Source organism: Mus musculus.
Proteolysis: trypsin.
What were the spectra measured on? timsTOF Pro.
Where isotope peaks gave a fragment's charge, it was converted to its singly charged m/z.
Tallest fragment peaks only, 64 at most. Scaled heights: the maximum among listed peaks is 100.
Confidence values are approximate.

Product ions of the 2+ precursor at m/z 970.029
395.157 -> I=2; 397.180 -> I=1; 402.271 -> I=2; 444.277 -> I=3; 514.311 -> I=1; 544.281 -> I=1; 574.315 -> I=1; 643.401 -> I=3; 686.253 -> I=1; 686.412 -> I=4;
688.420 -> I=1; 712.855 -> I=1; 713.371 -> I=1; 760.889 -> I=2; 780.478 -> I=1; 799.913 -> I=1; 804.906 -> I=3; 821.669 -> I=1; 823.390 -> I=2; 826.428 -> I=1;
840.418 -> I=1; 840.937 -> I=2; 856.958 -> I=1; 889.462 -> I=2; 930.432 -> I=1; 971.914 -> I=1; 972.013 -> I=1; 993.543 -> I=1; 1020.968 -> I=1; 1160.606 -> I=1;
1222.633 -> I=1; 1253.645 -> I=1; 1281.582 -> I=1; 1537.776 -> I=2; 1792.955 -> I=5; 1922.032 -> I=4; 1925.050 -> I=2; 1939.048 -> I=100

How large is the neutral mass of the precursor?
Evaluating 2 × (m/z − 1.00728) gives 1938.043 Da.

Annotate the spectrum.
y4 at 402.271; b4 at 444.277; y6 at 643.401; b6 at 686.412; b12^2 at 712.855; b13-NH3^2 at 760.889; y7 at 780.478; b14^2 at 804.906; b15^2 at 840.418; y11 at 1253.645; b13 at 1537.776; b16 at 1792.955; precursor at 1939.048

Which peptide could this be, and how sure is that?
- KTLTEITDQEHQIAALK [0.99]

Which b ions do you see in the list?
b4, b6, b12, b13, b14, b15 and b16.

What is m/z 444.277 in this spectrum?
For m/z 444.277, the assignment is b4: the first 4 residues (KTLT), charge 1+.

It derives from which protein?
Tektin-4 (Tekt4, Q149S1), residues 324 to 340.

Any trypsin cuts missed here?
Yes: after K1 (1 in all).